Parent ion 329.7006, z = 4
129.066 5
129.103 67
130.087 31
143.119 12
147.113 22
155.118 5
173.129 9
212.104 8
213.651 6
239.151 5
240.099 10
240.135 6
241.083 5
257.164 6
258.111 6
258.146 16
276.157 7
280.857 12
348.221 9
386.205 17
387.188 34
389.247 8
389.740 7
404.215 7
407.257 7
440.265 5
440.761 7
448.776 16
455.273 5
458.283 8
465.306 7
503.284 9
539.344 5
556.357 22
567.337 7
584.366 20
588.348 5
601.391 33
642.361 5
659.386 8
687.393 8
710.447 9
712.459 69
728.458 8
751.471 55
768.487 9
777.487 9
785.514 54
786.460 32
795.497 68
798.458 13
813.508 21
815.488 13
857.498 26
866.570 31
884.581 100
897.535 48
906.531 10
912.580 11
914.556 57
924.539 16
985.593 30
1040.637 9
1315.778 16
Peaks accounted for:
ion	m/z
y1-H2O	129.10
y1-NH3	130.09
y1	147.11
b3²⁺	213.65
y2-H2O	258.15
y2	276.16
b6-NH3²⁺	348.22
y3-H2O	386.21
y3-NH3	387.19
y3	404.22
b7²⁺	407.26
b4-H2O	465.31
y4	503.28
b5-NH3	567.34
b5	584.37
b6	712.46
a7	785.51
b7-H2O	795.50
b7	813.51
a8	884.58
b8	912.58
b9	1040.64
p	1315.78
Peptide candidates:
#1 RLRGTKTVQEK (99%)
Modifications: none
Elemental formula: C55H102N20O17
Theoretical neutral mass: 1314.7732 Da
Precursor error: +0.1 ppm
Protein match: Large ribosomal subunit protein uL2 (RPL8, P62917)
Order not shown by the fragments: R1-R3, G4-T5

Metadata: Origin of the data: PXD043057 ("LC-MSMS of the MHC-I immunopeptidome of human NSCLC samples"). Species of origin: Homo sapiens. The peptides under study were measured in the absence of a protease digestion step. Mass spectrometer used: orbitrap.